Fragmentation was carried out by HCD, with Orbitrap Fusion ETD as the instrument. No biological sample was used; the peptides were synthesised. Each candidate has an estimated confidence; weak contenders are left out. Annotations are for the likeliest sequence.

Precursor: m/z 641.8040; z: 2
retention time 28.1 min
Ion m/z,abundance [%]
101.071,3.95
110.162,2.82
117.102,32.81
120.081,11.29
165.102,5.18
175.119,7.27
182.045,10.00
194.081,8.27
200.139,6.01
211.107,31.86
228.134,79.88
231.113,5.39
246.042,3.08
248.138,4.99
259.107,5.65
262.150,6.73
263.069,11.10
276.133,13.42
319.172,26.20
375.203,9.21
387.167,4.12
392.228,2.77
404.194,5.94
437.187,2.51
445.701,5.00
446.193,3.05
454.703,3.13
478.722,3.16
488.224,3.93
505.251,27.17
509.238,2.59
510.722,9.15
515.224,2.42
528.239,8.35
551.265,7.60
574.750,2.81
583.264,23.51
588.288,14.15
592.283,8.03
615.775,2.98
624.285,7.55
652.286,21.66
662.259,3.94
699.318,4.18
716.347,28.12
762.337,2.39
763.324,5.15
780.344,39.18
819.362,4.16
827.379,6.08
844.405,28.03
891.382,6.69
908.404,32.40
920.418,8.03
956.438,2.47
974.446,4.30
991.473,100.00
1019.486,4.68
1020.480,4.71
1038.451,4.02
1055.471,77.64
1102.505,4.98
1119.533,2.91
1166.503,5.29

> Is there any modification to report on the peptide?
Yes; oxidation on M6.

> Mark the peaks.
175.119 y1
262.150 y2
319.172 y3
505.251 y4
652.286 y5
780.344 y6
908.404 y7
454.703 y7 2+
1055.471 y8
528.239 y8 2+
228.134 b2
375.203 b3
488.224 y4-NH3
588.288 y5-CH4SO
716.347 y6-CH4SO
762.337 y6-H2O
763.324 y6-NH3
844.405 y7-CH4SO
891.382 y7-NH3
445.701 y7-H2O 2+
446.193 y7-NH3 2+
991.473 y8-CH4SO
1038.451 y8-NH3
1119.533 y9-CH4SO
1166.503 y9-NH3
583.264 y9-H2O 2+
211.107 b2-NH3
200.139 a2
248.138 int(QF-CO)
276.133 int(QF)
404.194 int(QFQ)
101.071 imm(Q)
120.081 imm(F)

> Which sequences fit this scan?
VQFQQM(+15.99)WGSR (99%)
Probably mixed in: DM(+15.99)VTFYC(+57.02)TTK, charge 2, m/z 641.28; its peaks: b2 263.069, y4 509.238, y6 819.362, y7 920.418, y8 1019.486